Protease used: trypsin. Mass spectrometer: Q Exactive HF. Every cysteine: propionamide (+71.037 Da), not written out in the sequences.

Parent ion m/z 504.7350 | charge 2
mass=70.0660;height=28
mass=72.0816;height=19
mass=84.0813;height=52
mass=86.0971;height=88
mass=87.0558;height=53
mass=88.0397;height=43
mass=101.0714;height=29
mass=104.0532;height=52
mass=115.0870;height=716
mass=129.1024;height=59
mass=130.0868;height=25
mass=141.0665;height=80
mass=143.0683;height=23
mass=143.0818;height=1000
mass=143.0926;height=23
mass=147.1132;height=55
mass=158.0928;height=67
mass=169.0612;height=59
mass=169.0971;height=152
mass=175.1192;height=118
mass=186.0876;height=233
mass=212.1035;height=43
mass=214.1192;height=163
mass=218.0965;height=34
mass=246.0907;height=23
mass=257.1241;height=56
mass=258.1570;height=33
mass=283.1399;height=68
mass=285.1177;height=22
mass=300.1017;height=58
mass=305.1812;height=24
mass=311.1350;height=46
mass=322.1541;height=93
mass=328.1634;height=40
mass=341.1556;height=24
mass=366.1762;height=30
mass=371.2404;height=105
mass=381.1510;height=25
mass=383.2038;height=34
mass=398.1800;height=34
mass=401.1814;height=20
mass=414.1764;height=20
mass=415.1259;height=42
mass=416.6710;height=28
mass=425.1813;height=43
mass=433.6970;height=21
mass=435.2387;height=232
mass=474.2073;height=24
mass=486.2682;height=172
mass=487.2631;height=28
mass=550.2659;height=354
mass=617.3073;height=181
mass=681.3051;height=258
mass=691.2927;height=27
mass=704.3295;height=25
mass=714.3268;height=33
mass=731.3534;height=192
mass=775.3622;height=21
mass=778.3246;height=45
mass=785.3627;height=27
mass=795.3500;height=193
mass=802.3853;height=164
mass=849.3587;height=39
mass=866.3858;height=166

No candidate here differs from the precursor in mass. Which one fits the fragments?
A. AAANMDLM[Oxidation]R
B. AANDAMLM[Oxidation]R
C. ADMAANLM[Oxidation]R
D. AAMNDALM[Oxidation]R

Candidate A, AAANMDLM[Oxidation]R.

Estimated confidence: high, 99%
Peak assignments: y1 (175.1192); y2 (322.1541); y3 (435.2387); y4 (550.2659); y5 (681.3051); y5 2+ (341.1556); y6 (795.3500); y6 2+ (398.1800); y7 (866.3858); y7 2+ (433.6970); b2 (143.0818); b3 (214.1192); b4 (328.1634); y1-NH3 (158.0928); y2-CH4SO (258.1570); y3-CH4SO (371.2404); y4-CH4SO (486.2682); y5-CH4SO (617.3073); y6-CH4SO (731.3534); y6-NH3 (778.3246); y6-CH4SO 2+ (366.1762); y7-CH4SO (802.3853); y7-NH3 (849.3587); y7-NH3 2+ (425.1813); b4-NH3 (311.1350); a2 (115.0870); int(AN) (186.0876); int(NM-CO) (218.0965); int(NM) (246.0907); int(AAN) (257.1241); imm L/I (86.0971); imm N (87.0558); imm D (88.0397); imm M (104.0532)